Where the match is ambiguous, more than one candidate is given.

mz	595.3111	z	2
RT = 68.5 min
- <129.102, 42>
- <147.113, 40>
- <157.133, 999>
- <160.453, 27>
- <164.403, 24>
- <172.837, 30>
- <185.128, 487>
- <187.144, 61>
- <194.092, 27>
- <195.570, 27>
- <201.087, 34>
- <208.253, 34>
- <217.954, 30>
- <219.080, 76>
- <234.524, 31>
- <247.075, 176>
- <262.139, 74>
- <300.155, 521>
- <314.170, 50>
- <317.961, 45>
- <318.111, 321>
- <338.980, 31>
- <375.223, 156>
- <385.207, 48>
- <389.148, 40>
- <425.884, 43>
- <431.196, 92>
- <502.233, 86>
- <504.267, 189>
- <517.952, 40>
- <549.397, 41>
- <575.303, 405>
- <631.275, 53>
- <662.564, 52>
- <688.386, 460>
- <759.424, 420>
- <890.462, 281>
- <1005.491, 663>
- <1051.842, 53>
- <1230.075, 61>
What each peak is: y1 = 147.113; y2 = 262.139; y3 = 375.223; y4 = 504.267; y5 = 575.303; y6 = 688.386; y7 = 759.424; y8 = 890.462; y9 = 1005.491; b2 = 185.128; b3 = 300.155; b4 = 431.196; b5 = 502.233; y1-H2O = 129.102; a2 = 157.133; int. AE = 201.087; int. DM-CO = 219.080; int. DM = 247.075; int. LAE = 314.170; int. DMA = 318.111; int. ALAE = 385.207
Proposed sequence: ALDMALAELDK (confidence 99%)
Modifications: none
Error: +1.4 ppm
Backbone bonds with an ion: 9 of 10
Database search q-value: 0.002
Species: Candidatus Thiodictyon
Order not fixed by the main ion series: A1-L2

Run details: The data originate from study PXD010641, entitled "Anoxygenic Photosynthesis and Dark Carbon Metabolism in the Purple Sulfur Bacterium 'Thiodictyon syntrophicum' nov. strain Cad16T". This sample is of Candidatus Thiodictyon syntrophicum str. Cad16 origin. Recorded for this sample: strain: Cad16T; genome: GCA_002813775.1; material: cells from in situ dialysis bag culture; medium: autotrophic Pfennig's medium II; setting: Lake Cadagno chemocline, in situ. The peptides come from proteins digested with trypsin. Instrument and fragmentation method: Q Exactive, HCD.